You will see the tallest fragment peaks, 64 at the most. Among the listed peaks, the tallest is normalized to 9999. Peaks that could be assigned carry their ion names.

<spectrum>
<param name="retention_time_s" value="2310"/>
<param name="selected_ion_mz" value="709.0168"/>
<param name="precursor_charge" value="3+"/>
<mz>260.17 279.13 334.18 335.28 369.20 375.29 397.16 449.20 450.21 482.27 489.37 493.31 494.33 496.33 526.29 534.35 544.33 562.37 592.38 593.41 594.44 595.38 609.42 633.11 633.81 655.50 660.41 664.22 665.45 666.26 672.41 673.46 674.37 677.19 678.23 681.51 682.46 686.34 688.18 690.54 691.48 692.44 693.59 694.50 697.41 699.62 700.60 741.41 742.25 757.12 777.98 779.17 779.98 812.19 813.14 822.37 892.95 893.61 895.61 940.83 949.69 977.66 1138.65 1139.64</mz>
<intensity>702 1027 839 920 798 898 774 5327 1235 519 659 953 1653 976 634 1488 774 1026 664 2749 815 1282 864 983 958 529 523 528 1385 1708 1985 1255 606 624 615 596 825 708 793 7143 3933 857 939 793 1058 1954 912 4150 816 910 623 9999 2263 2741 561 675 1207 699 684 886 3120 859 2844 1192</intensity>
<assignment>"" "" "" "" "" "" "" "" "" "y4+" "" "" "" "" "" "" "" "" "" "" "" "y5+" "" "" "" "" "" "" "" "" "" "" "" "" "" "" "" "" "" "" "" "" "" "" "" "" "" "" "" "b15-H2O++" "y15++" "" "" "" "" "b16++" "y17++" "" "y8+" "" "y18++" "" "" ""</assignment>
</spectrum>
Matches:
#1 NIITEGN[Deamidated]GTESLNSVITSM[Oxidation]K (very low)
#2 NIITEGNGTESLN[Deamidated]SVITSM[Oxidation]K (very low)
Same sequence; the site is what is uncertain.
Observed mass: 2124.029 Da

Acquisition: Biological source: Homo sapiens. Sample conditions: strain: HEK293T; material: cells; treatment: bait: MALAT1-targeting guide RNA; method: CARPID proximity labelling, LC-MS/MS. Enzyme: trypsin. Fragment m/z values are accurate only to about 0.5.